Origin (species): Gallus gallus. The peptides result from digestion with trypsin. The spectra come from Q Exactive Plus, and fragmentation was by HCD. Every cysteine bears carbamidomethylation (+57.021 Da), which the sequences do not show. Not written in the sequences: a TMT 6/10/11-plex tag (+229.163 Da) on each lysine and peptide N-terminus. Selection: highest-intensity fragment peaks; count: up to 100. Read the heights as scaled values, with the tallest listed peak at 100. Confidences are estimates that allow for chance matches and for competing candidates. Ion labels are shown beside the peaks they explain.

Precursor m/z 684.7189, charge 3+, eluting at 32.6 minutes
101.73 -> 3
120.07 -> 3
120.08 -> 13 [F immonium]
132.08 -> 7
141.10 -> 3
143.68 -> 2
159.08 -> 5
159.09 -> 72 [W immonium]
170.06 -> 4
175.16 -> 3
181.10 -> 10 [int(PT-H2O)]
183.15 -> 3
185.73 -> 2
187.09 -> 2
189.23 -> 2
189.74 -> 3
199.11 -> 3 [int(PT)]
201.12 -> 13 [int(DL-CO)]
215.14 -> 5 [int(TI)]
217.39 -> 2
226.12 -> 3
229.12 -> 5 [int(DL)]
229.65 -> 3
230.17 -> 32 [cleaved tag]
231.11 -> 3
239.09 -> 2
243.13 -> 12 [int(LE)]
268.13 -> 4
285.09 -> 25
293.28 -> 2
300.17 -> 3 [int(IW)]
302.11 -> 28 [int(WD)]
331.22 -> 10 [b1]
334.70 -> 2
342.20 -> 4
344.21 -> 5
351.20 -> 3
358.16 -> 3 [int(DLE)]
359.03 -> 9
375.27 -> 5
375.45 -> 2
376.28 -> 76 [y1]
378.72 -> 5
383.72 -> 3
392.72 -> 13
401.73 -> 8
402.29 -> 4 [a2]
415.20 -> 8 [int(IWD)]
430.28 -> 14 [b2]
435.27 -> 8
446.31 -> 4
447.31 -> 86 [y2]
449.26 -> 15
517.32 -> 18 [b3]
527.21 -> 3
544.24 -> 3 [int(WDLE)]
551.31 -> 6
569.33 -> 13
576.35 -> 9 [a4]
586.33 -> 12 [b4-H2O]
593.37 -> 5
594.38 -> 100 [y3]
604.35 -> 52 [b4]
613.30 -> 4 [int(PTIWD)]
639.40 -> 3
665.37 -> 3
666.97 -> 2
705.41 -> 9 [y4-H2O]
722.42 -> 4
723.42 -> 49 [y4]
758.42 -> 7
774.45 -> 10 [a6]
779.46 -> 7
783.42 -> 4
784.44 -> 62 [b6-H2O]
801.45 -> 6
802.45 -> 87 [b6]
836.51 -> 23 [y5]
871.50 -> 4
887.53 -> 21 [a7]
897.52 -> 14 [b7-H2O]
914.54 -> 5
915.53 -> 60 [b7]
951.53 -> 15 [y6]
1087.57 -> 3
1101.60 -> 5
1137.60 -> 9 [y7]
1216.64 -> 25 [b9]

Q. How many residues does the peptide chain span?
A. It has 14 residues.

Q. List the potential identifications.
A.
1. TVSSPTIWDLEFAK: 99%

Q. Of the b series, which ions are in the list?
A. b1, b2, b3, b4, b6, b7 and b9.

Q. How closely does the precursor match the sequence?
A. Since the calculated m/z is 684.7188, the error works out to +0.2 ppm.